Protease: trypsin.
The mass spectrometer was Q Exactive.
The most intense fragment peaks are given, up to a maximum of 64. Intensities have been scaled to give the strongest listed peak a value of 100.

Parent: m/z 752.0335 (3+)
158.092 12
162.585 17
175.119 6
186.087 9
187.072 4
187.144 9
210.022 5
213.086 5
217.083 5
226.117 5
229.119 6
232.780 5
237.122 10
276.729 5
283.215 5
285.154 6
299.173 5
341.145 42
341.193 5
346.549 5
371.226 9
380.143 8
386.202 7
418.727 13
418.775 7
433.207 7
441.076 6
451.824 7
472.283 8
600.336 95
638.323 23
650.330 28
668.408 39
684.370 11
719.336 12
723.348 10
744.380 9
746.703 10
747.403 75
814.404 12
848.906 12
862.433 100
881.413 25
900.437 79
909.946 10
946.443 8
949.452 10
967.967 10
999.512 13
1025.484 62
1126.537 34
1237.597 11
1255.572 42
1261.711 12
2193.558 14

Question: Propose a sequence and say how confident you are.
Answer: NALKQESEVETYDFPDQIK 99%

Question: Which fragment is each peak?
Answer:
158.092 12 a2
162.585 17 none
175.119 6 none
186.087 9 b2
187.072 4 none
187.144 9 none
210.022 5 none
213.086 5 int. PD
217.083 5 int. ES
226.117 5 none
229.119 6 int. EV
232.780 5 none
237.122 10 none
276.729 5 none
283.215 5 none
285.154 6 none
299.173 5 b3
341.145 42 int. PDQ
341.193 5 none
346.549 5 none
371.226 9 y3-NH3
380.143 8 int. TYD
386.202 7 b7++
418.727 13 none
418.775 7 none
433.207 7 none
441.076 6 none
451.824 7 none
472.283 8 none
600.336 95 y5
638.323 23 none
650.330 28 none
668.408 39 none
684.370 11 b6
719.336 12 none
723.348 10 none
744.380 9 none
746.703 10 none
747.403 75 y6
814.404 12 none
848.906 12 none
862.433 100 y7
881.413 25 none
900.437 79 b8
909.946 10 none
946.443 8 none
949.452 10 none
967.967 10 none
999.512 13 b9
1025.484 62 y8
1126.537 34 y9
1237.597 11 y10-H2O
1255.572 42 y10
1261.711 12 none
2193.558 14 none

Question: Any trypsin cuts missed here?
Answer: No cut occurred after K4, so the count is 1.

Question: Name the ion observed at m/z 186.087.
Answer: m/z 186.087 corresponds to b2, i.e. the first 2 residues (NA), charge 1+.

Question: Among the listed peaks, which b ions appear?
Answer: b2, b3, b6, b7, b8 and b9.